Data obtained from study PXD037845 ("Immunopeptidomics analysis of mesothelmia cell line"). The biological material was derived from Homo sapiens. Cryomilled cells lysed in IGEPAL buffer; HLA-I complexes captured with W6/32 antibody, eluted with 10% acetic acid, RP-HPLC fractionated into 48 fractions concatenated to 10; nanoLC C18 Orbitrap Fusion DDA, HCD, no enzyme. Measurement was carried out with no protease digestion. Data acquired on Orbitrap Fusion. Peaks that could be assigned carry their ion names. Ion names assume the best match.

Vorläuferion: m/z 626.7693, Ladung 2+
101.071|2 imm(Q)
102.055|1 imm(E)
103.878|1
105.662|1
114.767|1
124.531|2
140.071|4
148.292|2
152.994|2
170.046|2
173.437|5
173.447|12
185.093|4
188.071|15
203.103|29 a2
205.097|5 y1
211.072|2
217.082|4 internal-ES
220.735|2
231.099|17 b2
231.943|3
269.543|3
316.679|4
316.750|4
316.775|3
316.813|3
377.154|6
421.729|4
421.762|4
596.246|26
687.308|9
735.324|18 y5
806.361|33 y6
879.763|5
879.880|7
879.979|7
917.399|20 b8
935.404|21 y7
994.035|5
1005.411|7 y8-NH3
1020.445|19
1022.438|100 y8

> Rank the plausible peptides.
TESEAQRDMW
Probability: 0.99

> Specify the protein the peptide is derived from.
Arf-GAP with Rho-GAP domain, ANK repeat and PH domain-containing protein 3 (ARAP3, Q8WWN8), residues 361 to 370.

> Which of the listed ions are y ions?
y1, y5, y6, y7 and y8.

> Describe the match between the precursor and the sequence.
With a calculated m/z of 626.7668, the error comes to +4.0 ppm.